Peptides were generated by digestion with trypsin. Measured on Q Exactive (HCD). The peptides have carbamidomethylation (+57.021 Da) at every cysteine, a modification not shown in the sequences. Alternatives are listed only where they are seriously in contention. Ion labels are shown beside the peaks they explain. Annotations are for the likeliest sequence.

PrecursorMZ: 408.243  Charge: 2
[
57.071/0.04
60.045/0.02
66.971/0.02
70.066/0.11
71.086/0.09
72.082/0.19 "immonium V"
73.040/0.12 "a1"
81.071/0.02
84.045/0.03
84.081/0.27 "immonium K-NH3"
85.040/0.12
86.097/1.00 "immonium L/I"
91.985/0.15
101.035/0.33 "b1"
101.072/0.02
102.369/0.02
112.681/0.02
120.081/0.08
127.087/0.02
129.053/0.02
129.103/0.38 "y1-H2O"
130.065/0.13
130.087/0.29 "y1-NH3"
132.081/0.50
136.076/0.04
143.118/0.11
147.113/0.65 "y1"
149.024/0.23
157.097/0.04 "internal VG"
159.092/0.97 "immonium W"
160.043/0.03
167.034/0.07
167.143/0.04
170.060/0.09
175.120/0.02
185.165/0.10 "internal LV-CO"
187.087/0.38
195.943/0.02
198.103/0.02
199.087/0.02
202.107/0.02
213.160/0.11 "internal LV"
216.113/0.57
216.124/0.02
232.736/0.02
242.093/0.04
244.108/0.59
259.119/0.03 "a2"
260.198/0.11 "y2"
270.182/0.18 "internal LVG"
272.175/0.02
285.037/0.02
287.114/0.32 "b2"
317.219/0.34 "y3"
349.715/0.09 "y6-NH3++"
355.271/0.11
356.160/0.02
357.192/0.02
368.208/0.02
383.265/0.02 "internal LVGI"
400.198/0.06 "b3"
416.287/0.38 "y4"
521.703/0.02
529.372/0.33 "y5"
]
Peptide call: [+43.0058]-GWLVGIK
Confidence: 0.90
Modified residues: carbamylation on the N-terminus | Intensity explained: 61% | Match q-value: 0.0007 | Measured neutral mass: 814.471 Da | Residues the ladder does not order: none